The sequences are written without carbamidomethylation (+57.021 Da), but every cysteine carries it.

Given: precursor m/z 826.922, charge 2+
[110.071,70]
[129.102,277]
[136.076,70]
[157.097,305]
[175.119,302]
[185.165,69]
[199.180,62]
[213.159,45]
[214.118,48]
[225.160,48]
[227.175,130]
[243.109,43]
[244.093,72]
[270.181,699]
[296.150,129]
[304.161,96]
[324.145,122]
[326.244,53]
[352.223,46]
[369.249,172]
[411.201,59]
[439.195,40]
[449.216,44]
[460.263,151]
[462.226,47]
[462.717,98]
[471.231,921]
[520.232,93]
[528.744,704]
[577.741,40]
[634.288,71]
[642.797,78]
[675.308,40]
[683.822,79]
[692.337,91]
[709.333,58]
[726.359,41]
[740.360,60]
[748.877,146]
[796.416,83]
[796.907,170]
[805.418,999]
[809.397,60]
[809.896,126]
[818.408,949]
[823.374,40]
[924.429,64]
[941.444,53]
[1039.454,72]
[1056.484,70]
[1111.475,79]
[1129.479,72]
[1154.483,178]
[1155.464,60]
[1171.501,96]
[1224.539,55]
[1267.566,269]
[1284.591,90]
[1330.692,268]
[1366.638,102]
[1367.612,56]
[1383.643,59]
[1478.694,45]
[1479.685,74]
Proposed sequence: [Carbamyl]-ILVLDDTNHERER
Match probability: 99%
PTMs: carbamylation on the N-terminus | Formula: C68H113N23O25 | Share of listed intensity explained: 68% | Cleavages seen: 10 of 12 | From protein: 2',3'-cyclic-nucleotide 3'-phosphodiesterase (CNP, P09543)
Peaks accounted for: imm. H (110.071), a1 (129.102), b1 (157.097), y1 (175.119), LV-CO internal (185.165), LV internal (213.159), b2 (270.181), y2 (304.161), LVL internal (326.244), b3 (369.249), y3 (460.263), y7-H2O^2+ (462.226), y7-NH3^2+ (462.717), y7^2+ (471.231), y8-NH3^2+ (520.232), y8^2+ (528.744), y9-NH3^2+ (577.741), y10-NH3^2+ (634.288), y10^2+ (642.797), y11-NH3^2+ (683.822), y11^2+ (692.337), y5-NH3 (709.333), y5 (726.359), y12-NH3^2+ (740.360), y12^2+ (748.877), precursor-NH3^2+ (818.408), y6-NH3 (823.374), y7-NH3 (924.429), y8-NH3 (1039.454), y8 (1056.484), y9-NH3 (1154.483), y9 (1171.501), y10-NH3 (1267.566), y10 (1284.591), y11-NH3 (1366.638)

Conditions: The material is from Homo sapiens. Experimental condition: clinical group: histologically normal; time: adult; material: spinal cord; extract: basic reversed-phase peptide fractionation; method: basic reversed-phase fractionation, LTQ Orbitrap Elite; fraction: 07. The protease here was trypsin. Ion dissociation was performed by HCD.